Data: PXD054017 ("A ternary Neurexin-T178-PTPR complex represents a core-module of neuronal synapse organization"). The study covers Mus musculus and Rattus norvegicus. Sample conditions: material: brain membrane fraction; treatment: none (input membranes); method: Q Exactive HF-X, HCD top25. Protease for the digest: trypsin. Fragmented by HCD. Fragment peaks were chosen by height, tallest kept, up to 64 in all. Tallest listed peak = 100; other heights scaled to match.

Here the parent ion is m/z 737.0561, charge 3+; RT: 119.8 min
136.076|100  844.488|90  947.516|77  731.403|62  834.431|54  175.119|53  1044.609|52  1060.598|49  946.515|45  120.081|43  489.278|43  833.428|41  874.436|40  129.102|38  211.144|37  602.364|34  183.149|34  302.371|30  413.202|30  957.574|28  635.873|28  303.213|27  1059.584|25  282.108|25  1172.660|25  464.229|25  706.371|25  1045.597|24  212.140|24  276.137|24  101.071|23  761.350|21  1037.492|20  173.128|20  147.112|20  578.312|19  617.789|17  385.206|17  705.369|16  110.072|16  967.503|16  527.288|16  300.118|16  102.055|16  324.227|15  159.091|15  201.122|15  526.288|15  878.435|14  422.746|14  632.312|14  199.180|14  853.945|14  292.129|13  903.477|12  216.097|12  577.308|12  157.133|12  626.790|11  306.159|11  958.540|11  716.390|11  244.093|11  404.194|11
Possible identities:
1. M(ox)KQVEELYQSLLELGEKR (prob. 99%)
Modifications: oxidation on M1 | Molecular formula: C96H161N25O32S | Calculated monoisotopic mass: 2208.1460 Da | Precursor mass error: +0.2 ppm | Backbone bonds with an ion: 15 of 17 | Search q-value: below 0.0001 | Order not shown by the fragments: M1-K2, G15-E16
Peak labels: y1 175.119; y2 303.213; y4 489.278; y5 602.364; y6 731.403; y7 844.488; y7²⁺ 422.746; y8 957.574; y9 1044.609; y10 1172.660; y14²⁺ 853.945; y15²⁺ 903.477; y16²⁺ 967.503; b2 276.137; b3 404.194; b5 632.312; b6 761.350; b7 874.436; b8 1037.492; b10²⁺ 626.790; y10-NH3²⁺ 578.312; y12-NH3²⁺ 716.390; b2-CH4SO 212.140; b10-H2O²⁺ 617.789; SL-CO internal 173.128; SL internal 201.122; QS internal 216.097; YQ internal 292.129; imm Q 101.071; imm E 102.055; imm Y 136.076; y9 M+1 1045.597
Another precursor seems to contribute: DSPLLLQQISAMR (2+), giving b3 300.118; y2 306.159; b4 413.202; y4 464.229; b5 526.288; y5 577.308; y6 705.369; y7 833.428; y8 946.515; y9 1059.584